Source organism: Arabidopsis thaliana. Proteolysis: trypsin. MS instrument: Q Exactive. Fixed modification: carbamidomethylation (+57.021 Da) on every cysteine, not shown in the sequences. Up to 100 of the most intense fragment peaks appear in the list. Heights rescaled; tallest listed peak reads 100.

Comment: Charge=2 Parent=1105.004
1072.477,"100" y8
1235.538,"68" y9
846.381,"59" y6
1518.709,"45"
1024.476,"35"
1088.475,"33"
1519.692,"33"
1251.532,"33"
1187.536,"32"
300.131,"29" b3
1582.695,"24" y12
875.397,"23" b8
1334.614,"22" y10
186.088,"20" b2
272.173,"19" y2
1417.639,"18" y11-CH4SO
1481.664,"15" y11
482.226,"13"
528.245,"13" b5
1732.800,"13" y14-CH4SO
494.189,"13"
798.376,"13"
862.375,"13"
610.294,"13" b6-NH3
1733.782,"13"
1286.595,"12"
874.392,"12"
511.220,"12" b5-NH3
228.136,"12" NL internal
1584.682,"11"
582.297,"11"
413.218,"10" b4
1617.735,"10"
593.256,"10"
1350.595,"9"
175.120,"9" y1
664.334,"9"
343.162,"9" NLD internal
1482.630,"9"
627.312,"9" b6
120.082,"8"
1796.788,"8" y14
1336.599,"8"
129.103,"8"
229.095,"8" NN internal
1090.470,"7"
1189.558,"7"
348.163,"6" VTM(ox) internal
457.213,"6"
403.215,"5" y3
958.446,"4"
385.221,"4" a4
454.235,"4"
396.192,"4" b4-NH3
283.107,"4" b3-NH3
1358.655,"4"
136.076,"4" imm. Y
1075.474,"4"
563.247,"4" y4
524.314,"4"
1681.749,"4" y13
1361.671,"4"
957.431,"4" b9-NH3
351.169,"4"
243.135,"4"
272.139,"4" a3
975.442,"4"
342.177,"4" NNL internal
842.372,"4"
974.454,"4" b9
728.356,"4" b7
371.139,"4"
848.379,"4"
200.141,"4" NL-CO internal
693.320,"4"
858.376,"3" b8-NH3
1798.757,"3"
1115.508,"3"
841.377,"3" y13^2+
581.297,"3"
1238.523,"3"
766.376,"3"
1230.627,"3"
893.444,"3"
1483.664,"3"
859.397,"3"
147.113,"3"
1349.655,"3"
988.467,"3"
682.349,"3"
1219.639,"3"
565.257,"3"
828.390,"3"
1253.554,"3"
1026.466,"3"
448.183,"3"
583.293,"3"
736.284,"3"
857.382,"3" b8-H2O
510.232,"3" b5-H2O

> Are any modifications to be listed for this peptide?
Yes (oxidation on M8).

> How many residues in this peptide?
A total of 18 residues.

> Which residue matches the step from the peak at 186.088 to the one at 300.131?
The spacing comes out at 114.043. That corresponds to asparagine (N), residue mass 114.043.

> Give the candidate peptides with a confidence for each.
ANNLDVTM(ox)VYPEPWCMPR (0.99)

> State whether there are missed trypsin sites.
Missed sites: 0.

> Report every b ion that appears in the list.
b2, b3, b4, b5, b6, b7, b8 and b9.